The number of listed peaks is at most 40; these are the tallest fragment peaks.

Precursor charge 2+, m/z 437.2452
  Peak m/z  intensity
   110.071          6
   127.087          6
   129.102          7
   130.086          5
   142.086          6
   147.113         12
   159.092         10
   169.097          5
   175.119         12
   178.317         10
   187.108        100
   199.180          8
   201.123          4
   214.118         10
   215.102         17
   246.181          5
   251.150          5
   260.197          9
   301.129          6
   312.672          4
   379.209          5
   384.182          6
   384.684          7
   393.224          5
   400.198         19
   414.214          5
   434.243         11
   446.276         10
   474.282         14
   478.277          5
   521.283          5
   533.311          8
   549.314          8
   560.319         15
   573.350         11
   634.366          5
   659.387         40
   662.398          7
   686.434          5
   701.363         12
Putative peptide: DVVNWLK 0.99
Modifications: none
Formula: C41H64N10O11
Theoretical neutral mass: 872.4756 Da
Precursor mass error: +0.3 ppm
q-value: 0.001
Neutral mass: 872.476 Da
Order not fixed by the main ion series: D1-V2
Fragment ions: [(147.113, "y1 +K"), (260.197, "y2 +L"), (446.276, "y3 +W"), (560.319, "y4 +N"), (659.387, "y5 +V"), (215.102, "b2 +DV"), (129.102, "y1-H2O"), (130.086, "y1-NH3"), (187.108, "a2"), (214.118, "int. VN"), (301.129, "int. NW"), (400.198, "int. VNW"), (414.214, "int. NWL"), (159.092, "Imm-W")]

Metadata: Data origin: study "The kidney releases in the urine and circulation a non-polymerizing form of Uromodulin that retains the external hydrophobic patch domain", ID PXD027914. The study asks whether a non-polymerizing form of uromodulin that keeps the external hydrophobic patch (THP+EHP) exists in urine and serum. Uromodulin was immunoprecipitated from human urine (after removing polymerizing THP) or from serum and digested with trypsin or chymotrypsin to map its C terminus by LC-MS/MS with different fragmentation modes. Sample conditions: organism: Homo sapiens; method: Orbitrap Fusion Lumos, trypsin digest, EThcD. Enzyme: trypsin. Fragment ions were generated by HCD.